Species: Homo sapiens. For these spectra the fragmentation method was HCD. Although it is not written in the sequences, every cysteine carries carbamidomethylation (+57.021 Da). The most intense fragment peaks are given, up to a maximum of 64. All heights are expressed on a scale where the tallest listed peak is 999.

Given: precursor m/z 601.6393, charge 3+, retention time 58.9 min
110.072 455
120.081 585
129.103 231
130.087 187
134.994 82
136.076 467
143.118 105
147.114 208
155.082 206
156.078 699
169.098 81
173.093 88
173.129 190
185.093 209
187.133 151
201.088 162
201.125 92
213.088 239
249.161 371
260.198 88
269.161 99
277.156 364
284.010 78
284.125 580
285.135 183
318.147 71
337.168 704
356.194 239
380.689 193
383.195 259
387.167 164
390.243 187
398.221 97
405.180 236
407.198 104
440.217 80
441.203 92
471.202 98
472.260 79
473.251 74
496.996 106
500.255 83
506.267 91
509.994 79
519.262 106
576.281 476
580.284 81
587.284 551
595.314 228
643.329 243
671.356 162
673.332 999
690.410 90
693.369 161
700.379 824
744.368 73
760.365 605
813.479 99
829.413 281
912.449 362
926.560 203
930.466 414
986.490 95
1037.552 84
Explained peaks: y_1 +H at 156.08, y_2 +I at 269.16, y_3 +S at 356.19, y_4 +Y at 519.26, y_5 +G at 576.28, y_6 +P at 673.33, y_6^2 at 337.17, y_7 +S at 760.37, y_7^2 at 380.69, b_2 +DP at 213.09, b_3 +A at 284.13, b_4 +V at 383.20, b_5 +G at 440.22, b_6 +F at 587.28, b_7 +L at 700.38, b_8 +E at 829.41, b_9 +T at 930.47, b_9-18 at 912.45, a_2 at 185.09, int. PG at 155.08, int. PA at 169.10, int. IS-28 at 173.13, int. IS at 201.13, int. PGY at 318.15, int. SPGY at 405.18, int. PAVGF at 472.26, Imm-H at 110.07, Imm-F at 120.08, Imm-Y at 136.08
Top hit: DPAVGFLETISPGYSIH, probability 0.99
Molecular formula: C83H123N19O26; Matched intensity: 68%; Cleavages seen: 15 of 16; From protein: Lysosomal acid glucosylceramidase (GBA1, P04062); Position in protein: 513-529; Species: Homo sapiens